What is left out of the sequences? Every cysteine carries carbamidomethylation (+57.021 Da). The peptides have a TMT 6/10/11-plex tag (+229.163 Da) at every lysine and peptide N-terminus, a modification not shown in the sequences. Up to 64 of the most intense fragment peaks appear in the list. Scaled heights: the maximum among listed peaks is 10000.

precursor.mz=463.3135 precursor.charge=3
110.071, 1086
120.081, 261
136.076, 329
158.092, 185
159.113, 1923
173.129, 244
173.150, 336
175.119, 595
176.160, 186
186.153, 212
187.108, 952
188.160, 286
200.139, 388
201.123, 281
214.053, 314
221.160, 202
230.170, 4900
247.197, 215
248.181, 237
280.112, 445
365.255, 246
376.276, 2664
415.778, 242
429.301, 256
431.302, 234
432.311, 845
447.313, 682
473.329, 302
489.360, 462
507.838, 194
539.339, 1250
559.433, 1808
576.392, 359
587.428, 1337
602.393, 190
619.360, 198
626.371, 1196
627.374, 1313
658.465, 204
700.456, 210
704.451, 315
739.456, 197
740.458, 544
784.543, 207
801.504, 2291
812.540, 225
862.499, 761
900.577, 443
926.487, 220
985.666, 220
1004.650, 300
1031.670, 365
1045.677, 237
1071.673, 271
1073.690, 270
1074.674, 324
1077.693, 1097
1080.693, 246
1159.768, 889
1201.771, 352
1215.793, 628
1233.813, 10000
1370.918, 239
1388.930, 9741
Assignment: KPGATVK, leaning; alternatively PKGASLK, doubtful
More than one peptide fits the precursor and some of the fragments.
Measured neutral mass: 1386.919 Da
Peaks accounted for (first sequence): y1+ (376.276); y3+ (576.392); y5+ (704.451); y6+ (801.504); b1+ (587.428); b4+ (812.540); a1+ (559.433); a4+ (784.543); cleaved tag (230.170)

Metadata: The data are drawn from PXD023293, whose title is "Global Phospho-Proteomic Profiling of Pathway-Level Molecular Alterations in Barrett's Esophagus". Sample origin: Homo sapiens. The digest was prepared with trypsin. Note that the instrument was Q Exactive HF-X. Fragment m/z values are singly charged equivalents where a charge could be assigned, and as recorded otherwise.